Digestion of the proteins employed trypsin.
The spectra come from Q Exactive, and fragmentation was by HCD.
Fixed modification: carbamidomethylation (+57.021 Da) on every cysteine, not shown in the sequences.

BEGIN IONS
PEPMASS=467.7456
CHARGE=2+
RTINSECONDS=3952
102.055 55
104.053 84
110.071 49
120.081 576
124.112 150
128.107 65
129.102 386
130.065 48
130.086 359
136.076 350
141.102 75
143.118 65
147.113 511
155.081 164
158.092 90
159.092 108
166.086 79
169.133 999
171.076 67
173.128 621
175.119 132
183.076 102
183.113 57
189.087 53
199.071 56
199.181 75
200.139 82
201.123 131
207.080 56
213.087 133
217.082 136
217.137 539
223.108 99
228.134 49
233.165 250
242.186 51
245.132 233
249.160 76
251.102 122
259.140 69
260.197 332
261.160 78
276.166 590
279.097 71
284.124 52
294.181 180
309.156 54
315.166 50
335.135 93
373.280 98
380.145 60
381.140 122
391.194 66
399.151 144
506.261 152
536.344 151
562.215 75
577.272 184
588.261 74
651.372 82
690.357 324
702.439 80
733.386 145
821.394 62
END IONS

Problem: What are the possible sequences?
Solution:
- (-17.03)-QATDYILK (99%)

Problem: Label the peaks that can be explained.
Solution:
y(1): 147.113
y(2): 260.197
y(3): 373.280
y(4): 536.344
y(5): 651.372
b(2): 183.076
b(3): 284.124
b(4): 399.151
b(5): 562.215
y(1)-H2O: 129.102
y(1)-NH3: 130.086
y(2)-H2O: 242.186
b(4)-H2O: 381.140
a(2): 155.081
int. TDY: 380.145
Imm-Y: 136.076

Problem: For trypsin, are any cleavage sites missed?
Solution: Count: 0.

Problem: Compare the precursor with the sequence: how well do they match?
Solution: From the calculated m/z, 467.7477, an error of -4.4 ppm follows.